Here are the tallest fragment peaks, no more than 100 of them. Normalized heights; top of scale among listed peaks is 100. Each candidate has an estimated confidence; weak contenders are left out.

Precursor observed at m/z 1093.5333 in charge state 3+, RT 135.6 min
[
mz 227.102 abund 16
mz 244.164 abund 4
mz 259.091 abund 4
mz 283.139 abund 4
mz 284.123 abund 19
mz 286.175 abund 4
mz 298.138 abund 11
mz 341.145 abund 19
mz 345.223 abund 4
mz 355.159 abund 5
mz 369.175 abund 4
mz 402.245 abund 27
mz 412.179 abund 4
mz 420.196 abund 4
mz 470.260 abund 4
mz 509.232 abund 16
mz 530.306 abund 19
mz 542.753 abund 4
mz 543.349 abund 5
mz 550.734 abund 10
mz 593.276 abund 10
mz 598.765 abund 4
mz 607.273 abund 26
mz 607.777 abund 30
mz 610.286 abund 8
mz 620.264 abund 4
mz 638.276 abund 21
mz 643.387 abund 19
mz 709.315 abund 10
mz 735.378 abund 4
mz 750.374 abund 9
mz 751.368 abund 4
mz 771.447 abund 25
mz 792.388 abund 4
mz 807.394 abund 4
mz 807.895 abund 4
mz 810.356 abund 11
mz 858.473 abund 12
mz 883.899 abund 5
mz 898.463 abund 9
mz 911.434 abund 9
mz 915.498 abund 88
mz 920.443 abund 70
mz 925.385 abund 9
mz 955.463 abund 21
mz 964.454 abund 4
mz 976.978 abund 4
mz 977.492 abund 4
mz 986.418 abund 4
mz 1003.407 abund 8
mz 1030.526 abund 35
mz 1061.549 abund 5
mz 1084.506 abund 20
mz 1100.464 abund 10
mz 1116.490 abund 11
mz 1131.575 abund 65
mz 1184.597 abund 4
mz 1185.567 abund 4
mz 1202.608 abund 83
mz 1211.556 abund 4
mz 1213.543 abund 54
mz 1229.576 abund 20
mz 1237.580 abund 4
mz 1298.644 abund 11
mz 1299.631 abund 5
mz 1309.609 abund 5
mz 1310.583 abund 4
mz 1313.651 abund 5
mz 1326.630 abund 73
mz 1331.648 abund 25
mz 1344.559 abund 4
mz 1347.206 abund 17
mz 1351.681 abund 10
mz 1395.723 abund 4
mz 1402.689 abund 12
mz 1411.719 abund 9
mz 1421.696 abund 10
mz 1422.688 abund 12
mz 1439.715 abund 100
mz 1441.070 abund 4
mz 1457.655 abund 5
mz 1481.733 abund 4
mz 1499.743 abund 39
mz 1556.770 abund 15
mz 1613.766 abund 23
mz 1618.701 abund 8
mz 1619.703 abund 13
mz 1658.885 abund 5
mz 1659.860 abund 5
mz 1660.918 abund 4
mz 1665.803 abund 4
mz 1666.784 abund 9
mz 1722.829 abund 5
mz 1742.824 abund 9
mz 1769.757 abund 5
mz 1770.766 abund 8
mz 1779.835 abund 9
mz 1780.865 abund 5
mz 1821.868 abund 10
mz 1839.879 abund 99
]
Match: LPHNATTGYEELLPEGGPAEATDGSGALQGGLR - 99%
Explained intensity: 80%
Backbone bonds with an ion: 23 of 32
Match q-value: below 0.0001
Precursor neutral mass: 3277.578 Da
Residues whose order the peaks leave open: L1-T7, G26-A27, G31-R33
Peak labels:
b13 1439.715
y20 1839.879
y10 915.498
y13 1202.608
b12 1326.630
y20 2+ 920.443
y12 1131.575
b11 1213.543
y16 1499.743
y11 1030.526
b11 2+ iso1 607.777
y4 402.245
b11 2+ 607.273
y8 771.447
y14 1331.648
y18 1613.766
b9 955.463
b10 1084.506
y6 643.387
y5 530.306
internal PEG 284.123
internal PEGG 341.145
internal PE 227.102
internal PEGGPA 509.232
y17 1556.770
y15 1402.689
b13-NH3 1422.688
y9 858.473
internal PAE 298.138
b13-H2O 1421.696
y20-H2O 1821.868
y20-H2O 2+ 911.434
y19 1742.824
b17 1779.835
y16 2+ 750.374
y10-NH3 898.463
a13 1411.719
y14-H2O 1313.651
internal GPAE 355.159
b16 1722.829
b12-NH3 1309.609
b8 792.388
y18 2+ iso1 807.895
internal EE 259.091
internal PHNA 420.196
b11-NH3 2+ 598.765
internal GGPA 283.139
y16-H2O 1481.733
y3 345.223
y21 2+ 976.978
b10 2+ 542.753
b15 1665.803
internal PAEA 369.175
y18 2+ 807.394
y13-H2O 1184.597
b7 735.378

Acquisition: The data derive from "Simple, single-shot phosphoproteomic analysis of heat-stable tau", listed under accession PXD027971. The study covers Macaca mulatta and Rattus norvegicus. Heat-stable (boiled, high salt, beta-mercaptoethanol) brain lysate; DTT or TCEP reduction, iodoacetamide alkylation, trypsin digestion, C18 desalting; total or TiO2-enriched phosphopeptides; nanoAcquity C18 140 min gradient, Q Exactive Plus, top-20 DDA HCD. Digested with trypsin.